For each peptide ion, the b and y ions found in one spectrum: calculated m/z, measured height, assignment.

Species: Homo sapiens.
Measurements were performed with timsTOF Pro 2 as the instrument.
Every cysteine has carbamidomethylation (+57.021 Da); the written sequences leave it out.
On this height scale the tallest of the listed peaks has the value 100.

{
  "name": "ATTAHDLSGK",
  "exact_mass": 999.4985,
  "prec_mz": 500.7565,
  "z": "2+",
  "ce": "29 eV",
  "mz": [204.134,291.166,404.250,519.277,656.336,727.373,828.421,929.469],
  "h": [92,62,100,52,19,65,46,19],
  "ion": ["y2+","y3+","y4+","y5+","y6+","y7+","y8+","y9+"]
}

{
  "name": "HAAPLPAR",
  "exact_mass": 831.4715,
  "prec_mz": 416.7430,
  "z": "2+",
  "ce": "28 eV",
  "mz": [209.103,343.209,456.293,553.346,624.383,695.420],
  "h": [17,100,40,57,98,43],
  "ion": ["b2+","y3+","y4+","y5+","y6+","y7+"]
}

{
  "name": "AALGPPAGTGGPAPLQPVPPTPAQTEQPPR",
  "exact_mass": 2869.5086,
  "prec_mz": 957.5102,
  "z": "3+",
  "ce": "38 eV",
  "mz": [256.166,272.172,313.187,369.224,410.240,497.283,507.293,512.265,578.330,635.351,659.841,727.373,736.399,757.902,793.420,821.931,850.442,926.999,947.495,1011.044,1018.532,1221.622,1228.668,1318.675,1356.727,1514.796],
  "h": [8,18,18,14,15,11,6,15,12,11,100,13,14,14,12,18,4,3,9,8,14,3,7,3,4,4],
  "ion": ["b3+","y2+","b4+","y3+","b5+","y4+","b6+","y9++","b7+","b8+","y12++","y6+","b9+","y14++","b10+","y15++","b11+","y17++","b12+","y19++","b13+","y11+","b15+","y12+","b16+","y14+"]
}

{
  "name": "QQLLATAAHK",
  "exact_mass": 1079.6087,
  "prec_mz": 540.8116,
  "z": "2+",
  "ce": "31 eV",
  "mz": [257.124,284.172,355.209,370.208,426.246,527.294,554.330,598.331,711.415,726.414,824.499,952.557],
  "h": [49,27,26,24,49,39,7,100,27,18,32,17],
  "ion": ["b2+","y2+","y3+","b3+","y4+","y5+","b5+","y6+","y7+","b7+","y8+","y9+"]
}

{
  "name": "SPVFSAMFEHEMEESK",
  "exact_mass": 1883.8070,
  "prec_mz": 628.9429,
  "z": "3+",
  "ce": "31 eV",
  "mz": [284.160,431.229,648.765,727.800,752.313,801.334,850.868,869.858,889.372,1165.483],
  "h": [75,61,87,100,49,52,15,72,33,19],
  "ion": ["b3+","b4+","y10++","y12++","y6+","y13++","y14++","b15++","y7+","y9+"]
}

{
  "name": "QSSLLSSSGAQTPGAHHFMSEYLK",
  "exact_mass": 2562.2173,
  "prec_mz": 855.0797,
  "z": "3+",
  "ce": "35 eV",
  "mz": [303.130,416.214,527.755,529.298,596.284,616.330,631.803,639.335,703.362,708.840,759.364,823.898,887.422,917.444,930.939,974.455,1017.971,1054.503,1074.513,1131.055,1147.559,1174.571,1191.562],
  "h": [31,62,90,31,27,13,46,100,60,63,14,35,56,54,36,87,60,46,27,51,60,26,55],
  "ion": ["b3+","b4+","y8++","b5+","y9++","b6+","y10++","y5+","b7+","y12++","y13++","b17++","y16++","y7+","y17++","y18++","y19++","y8+","y20++","y21++","b12+","y22++","y9+"]
}

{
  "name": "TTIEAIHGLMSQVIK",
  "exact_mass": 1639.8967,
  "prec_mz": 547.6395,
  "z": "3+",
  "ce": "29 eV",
  "mz": [260.197,359.265,412.219,506.784,516.266,563.326,574.356,598.845,663.366,705.396,719.908,766.409,770.432,818.480,823.431,875.502,1012.561,1067.555],
  "h": [33,27,51,65,31,33,26,29,47,34,75,19,100,16,26,30,7,16],
  "ion": ["y2+","y3+","b8++","y9++","b5+","y10++","y5+","y11++","y12++","y6+","y13++","b7+","y14++","y7+","b8+","y8+","y9+","b10+"]
}

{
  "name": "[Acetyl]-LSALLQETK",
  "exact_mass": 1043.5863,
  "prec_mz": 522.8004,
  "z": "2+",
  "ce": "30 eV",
  "mz": [243.134,314.171,427.255,505.262,618.346,731.430,802.467],
  "h": [47,51,15,14,100,40,47],
  "ion": ["b2+","b3+","b4+","y4+","y5+","y6+","y7+"]
}